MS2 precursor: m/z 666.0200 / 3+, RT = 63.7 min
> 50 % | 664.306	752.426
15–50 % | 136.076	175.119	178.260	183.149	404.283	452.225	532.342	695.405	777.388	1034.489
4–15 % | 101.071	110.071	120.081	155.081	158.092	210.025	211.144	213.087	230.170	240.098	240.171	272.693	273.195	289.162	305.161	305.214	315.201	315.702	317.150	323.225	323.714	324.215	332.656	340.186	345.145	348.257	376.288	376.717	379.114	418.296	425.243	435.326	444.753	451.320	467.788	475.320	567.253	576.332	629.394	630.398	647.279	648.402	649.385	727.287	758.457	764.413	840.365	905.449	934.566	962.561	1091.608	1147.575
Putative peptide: (+304.21)-VAGYGPIEQLPDYNR (confidence 99%)
Molecular formula: C84[13C]7H139N21[15N]2O27
Monoisotopic mass: 1995.0386 Da
Precursor mass error: -0.2 ppm
Matched intensity: 65%
Protein match: Cytochrome b-c1 complex subunit 1, mitochondrial (Uqcrc1, Q9CZ13)
Protein positions: 456-470
Species: Mus musculus
Observed mass: 1995.038 Da
Termini: one end was not made by the enzyme
Order not shown by the fragments: none
Identified fragments: 101.07 [imm(Q)], 136.08 [imm(Y)], 155.08 [int. GP], 158.09 [y1-NH3], 175.12 [y1], 183.15 [int. PI-CO], 211.14 [int. PI], 213.09 [int. PD], 289.16 [y2], 305.21 [whole tag], 332.66 [y5^2], 340.19 [int. PIE], 376.29 [a1], 404.28 [b1], 452.23 [y3], 475.32 [b2], 532.34 [b3], 567.25 [y4], 647.28 [y5-NH3], 664.31 [y5], 695.41 [b4], 752.43 [b5], 777.39 [y6], 905.45 [y7], 934.57 [a7], 962.56 [b7], 1034.49 [y8], 1091.61 [b8], 1147.58 [y9]

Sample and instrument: Sample organism: Mus musculus. Sample details: material: heart. Digestion was done with trypsin. The peptide ions were fragmented by HCD; the mass spectrometer was Orbitrap Fusion Lumos.